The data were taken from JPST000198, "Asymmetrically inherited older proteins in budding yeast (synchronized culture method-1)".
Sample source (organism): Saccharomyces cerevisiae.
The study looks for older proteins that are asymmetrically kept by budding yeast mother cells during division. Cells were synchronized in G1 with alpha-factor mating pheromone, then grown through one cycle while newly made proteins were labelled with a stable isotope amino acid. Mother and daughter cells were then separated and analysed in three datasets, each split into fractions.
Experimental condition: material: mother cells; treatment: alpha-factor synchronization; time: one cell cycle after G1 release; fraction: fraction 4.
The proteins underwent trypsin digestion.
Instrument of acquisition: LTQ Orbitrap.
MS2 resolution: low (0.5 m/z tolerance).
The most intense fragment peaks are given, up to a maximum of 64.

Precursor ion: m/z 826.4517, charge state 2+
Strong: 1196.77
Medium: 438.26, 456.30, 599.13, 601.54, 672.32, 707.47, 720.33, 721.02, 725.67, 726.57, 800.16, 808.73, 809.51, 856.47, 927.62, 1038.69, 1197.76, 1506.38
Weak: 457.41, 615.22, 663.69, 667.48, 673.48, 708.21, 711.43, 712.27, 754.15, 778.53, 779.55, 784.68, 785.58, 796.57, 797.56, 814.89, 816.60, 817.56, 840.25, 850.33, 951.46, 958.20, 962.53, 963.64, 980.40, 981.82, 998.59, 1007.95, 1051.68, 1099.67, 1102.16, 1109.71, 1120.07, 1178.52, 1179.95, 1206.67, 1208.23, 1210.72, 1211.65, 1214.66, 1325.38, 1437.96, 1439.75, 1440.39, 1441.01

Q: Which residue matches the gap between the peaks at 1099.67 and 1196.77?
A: A difference of 97.10 is observed; it matches proline (P), residue mass 97.05.

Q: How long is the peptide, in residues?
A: Its length is 16 residues.

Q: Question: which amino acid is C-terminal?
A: Residue: lysine (K).

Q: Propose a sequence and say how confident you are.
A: IVNEPTAAAIAYGLDK[Label:13C(6)] (almost certain, 99%)

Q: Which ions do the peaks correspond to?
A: y5 (601.54), y6 (672.32), y8 (856.47), y9 (927.62), y10 (998.59), y11 (1099.67), y12 (1196.77), y12^2 (599.13), y14 (1439.75), y14^2 (720.33), b4 (456.30), b7 (725.67), b8 (796.57), b11 (1051.68), b12 (1214.66), b7-H2O (707.47), b8-H2O (778.53), b8-NH3 (779.55), b10-H2O (962.53), b10-NH3 (963.64), y4 or b4-H2O (438.26), b4 iso1 (457.41), y6 iso1 (673.48), y12 iso1 (1197.76)